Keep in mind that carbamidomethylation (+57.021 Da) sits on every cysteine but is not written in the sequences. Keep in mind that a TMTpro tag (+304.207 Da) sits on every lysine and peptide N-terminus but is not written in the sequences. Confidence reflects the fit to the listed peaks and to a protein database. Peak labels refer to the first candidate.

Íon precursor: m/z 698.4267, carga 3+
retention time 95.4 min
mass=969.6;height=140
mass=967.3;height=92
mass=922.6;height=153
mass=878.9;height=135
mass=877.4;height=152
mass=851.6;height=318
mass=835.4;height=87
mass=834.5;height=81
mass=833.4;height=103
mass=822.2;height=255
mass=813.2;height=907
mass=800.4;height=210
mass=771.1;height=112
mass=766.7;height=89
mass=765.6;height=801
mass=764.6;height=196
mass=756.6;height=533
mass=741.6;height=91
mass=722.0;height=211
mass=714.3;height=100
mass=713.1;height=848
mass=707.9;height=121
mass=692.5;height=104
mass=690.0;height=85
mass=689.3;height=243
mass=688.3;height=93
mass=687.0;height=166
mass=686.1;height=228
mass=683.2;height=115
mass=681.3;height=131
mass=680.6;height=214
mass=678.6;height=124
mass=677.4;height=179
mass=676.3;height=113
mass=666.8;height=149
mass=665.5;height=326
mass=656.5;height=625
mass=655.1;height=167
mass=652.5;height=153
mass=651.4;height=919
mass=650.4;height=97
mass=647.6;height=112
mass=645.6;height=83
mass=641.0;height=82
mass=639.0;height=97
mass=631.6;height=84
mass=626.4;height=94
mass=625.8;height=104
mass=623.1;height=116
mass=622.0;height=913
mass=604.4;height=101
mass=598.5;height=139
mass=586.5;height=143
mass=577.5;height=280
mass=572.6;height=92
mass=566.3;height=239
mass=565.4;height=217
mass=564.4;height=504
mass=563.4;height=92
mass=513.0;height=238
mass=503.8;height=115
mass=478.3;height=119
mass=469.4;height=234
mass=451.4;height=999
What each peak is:
mz,ion
451.4,y1
513.0,b7++
564.4,y2
565.4,y2 iso1
586.5,b8++ or b3-H2O
604.4,b3
622.0,b9++
647.6,y9++
651.4,y3
652.5,y3 iso1
656.5,b10-H2O++
665.5,b10++
713.1,b11-H2O++
722.0,b11++
756.6,b12-H2O++
764.6,y4
765.6,b12++
813.2,b13-H2O++
822.2,b13++
851.6,y5
922.6,y6
Top hit: ISVPVHSFASLSLK 99%
Mods: only the fixed ones; Molecular formula: C85[13C]14H163N19[15N]4O25; Monoisotopic mass: 2092.2542 Da; Explained intensity: 62%; Bond coverage: 9 of 13; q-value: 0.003

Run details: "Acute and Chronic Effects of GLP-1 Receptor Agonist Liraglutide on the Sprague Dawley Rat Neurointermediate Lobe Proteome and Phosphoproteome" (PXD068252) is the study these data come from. The biological source of the sample is Rattus norvegicus. Recorded for this sample: material: neurointermediate lobe of pituitary; strain: Sprague Dawley; fraction: 12. The digesting enzyme was trypsin. Instrument used: Orbitrap Fusion Lumos. Fragmentation used: CID. Fragment tolerance: 0.5 m/z.